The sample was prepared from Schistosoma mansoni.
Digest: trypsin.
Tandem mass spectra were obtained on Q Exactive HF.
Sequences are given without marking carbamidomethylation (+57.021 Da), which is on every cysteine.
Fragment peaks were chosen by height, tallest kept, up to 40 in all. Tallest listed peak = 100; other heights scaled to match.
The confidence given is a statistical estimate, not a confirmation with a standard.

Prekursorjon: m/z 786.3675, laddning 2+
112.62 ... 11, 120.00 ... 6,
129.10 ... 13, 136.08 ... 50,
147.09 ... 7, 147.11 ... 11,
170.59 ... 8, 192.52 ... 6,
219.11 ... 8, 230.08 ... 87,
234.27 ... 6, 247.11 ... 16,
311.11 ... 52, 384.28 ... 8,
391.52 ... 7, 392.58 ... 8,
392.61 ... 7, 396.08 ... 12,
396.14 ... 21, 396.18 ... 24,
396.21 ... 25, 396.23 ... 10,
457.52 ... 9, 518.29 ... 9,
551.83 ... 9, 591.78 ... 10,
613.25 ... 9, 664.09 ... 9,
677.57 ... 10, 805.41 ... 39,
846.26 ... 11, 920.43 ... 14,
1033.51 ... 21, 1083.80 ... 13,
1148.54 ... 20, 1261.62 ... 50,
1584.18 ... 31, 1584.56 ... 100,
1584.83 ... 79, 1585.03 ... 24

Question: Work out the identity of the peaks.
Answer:
147.11 → y(1)
518.29 → y(4)
805.41 → y(7)
920.43 → y(8)
1033.51 → y(9)
1148.54 → y(10)
1261.62 → y(11)
311.11 → b(2)
129.10 → y(1)-H2O
247.11 → b(2)-CH4SO
136.08 → immonium Y

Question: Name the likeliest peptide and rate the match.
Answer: YM[Oxidation]IDLDGTENKEK, probability 99%